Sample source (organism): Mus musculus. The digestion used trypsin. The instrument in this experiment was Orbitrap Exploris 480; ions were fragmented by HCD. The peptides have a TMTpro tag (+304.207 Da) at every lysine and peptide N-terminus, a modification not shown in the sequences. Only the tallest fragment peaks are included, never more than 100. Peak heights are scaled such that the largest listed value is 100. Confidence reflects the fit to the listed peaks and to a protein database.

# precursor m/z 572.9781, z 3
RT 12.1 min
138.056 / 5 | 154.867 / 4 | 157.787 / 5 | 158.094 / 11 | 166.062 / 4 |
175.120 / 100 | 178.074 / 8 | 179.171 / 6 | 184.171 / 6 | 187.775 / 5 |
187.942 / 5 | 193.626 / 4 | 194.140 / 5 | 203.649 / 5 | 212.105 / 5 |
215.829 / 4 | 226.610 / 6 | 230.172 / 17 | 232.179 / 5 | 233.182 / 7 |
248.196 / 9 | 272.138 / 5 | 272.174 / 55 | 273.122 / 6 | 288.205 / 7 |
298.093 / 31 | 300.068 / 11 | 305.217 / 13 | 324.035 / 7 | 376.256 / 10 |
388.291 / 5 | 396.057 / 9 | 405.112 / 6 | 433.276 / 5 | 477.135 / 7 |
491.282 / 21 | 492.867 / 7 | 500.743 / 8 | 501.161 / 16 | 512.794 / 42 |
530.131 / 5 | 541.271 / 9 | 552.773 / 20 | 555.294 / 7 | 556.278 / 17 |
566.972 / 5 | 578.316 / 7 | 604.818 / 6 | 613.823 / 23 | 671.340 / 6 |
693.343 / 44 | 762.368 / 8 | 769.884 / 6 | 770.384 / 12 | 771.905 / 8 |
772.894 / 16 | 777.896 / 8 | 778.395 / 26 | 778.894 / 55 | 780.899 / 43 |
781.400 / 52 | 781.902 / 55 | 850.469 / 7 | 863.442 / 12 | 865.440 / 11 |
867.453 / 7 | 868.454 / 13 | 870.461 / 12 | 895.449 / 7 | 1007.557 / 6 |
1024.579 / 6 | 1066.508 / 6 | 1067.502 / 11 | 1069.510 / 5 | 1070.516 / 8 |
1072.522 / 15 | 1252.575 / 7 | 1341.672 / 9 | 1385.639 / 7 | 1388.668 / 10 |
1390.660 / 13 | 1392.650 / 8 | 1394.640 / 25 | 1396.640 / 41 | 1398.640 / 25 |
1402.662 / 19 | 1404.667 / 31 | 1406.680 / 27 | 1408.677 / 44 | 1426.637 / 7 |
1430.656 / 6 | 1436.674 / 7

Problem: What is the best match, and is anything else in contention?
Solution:
1) ADSDSSQKDR (0.99)

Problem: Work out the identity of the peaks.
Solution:
158.094 → y1-NH3
175.120 → y1
272.138 → y2-H2O
273.122 → y2-NH3
305.217 → tag ion
376.256 → b1
491.282 → b2
512.794 → y6++
566.972 → precursor-H2O+++
578.316 → b3
604.818 → y8-H2O++
613.823 → y8++
671.340 → y9++
693.343 → b4
762.368 → b5-H2O
771.905 → b9++
1007.557 → y6-NH3
1024.579 → y6
1341.672 → y9

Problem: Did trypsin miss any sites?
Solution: 1 missed: after K8.